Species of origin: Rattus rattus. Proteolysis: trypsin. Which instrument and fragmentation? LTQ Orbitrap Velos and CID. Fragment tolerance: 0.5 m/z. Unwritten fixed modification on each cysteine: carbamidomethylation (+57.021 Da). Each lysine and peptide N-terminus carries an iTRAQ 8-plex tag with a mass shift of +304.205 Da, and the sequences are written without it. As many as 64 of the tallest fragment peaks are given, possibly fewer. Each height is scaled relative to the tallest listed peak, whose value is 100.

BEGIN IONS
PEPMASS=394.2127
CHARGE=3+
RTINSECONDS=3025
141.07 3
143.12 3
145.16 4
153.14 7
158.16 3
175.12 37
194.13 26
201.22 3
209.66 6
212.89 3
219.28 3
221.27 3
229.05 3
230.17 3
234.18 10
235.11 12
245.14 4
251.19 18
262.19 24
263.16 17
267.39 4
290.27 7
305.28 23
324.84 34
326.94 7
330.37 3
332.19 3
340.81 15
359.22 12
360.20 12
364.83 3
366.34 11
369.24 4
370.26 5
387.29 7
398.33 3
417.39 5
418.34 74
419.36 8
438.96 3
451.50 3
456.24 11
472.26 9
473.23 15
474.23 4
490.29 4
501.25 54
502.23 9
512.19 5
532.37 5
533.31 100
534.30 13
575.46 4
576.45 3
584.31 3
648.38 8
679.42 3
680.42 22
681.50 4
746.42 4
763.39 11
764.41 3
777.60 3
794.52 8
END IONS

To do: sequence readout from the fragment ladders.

Converting the precursor at m/z 394.2127 (3+) to neutral mass gives 1179.616 Da.

In the y series, reading runs from the C-terminus and begins at water plus a proton (19.018):
y1 175.12: +156.10 = R
y2 290.27: +115.15 = D
y3 387.29: +97.02 = P
y4 501.25: +113.96 = N
y5 648.38: +147.13 = F
y6 763.39: +115.01 = D
From the end of the y ladder to the whole peptide (MH+): 417.23 = L/I with the terminal +304.21

The b-ion series, read from the N-terminus, with a start of 1.007 (one proton):
b1 418.34: +417.33 = L/I with the terminal +304.21
b2 533.31: +114.97 = D
b3 680.42: +147.11 = F
b4 794.52: +114.10 = N
Last b ion to MH+ minus water: 368.09 = an unresolved gap

Calculated mass 1179.619 Da; matched peptide LDFNPDR. The steps do not tell L from I, so the letters chosen there are not shown by the ladders.

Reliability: 99%
Fragment ions: y1-NH3 (158.16), y1 (175.12), y3^2 (194.13), y4^2 (251.19), y2 (290.27), y5^2 (324.84), b3^2 (340.81), y3-H2O (369.24), y3 (387.29), b1 (418.34), b1+i (419.36), y4 (501.25), y4+i (502.23), b2 (533.31), b2+i (534.30), y5 (648.38), b3 (680.42), b3+i (681.50), y6 (763.39), y6+i (764.41), b4 (794.52)